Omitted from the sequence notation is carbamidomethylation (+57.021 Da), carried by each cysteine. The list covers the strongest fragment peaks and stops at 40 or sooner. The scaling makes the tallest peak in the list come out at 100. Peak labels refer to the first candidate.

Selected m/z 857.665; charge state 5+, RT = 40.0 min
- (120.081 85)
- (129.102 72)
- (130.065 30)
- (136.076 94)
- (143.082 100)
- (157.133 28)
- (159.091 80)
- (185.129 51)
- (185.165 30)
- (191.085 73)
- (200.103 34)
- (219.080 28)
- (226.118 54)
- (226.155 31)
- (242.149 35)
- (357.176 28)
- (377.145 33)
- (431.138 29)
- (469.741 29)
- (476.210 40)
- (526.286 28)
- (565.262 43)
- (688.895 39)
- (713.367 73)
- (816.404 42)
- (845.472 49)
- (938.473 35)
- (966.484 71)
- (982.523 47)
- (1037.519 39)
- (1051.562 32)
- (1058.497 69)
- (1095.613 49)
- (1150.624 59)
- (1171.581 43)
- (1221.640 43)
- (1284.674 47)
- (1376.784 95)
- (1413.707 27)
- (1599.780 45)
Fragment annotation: 845.47 is y(7) | 982.52 is y(8) +H | 1095.61 is y(9) +L | 1376.78 is y(12) +PAI | 688.90 is y(12)^2 | 713.37 is b(6) | 938.47 is b(8) +PQ | 469.74 is b(8)^2 | 1051.56 is b(9) +L | 526.29 is b(9)^2 | 1150.62 is b(10) +V | 129.10 is y(1)-18 | 357.18 is internal-DLQ | 136.08 is immonium Y
Suggested sequence: TIHLTM(+15.99)PQLVLQGSYDLQDLLAQAELPAILHTELNLQK [about even]
Precursor neutral mass: 4283.289 Da

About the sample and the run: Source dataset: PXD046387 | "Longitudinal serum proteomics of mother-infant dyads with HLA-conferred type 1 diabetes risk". Species: Homo sapiens. Digested with trypsin. Spectra from Q Exactive HF, fragmentation method HCD.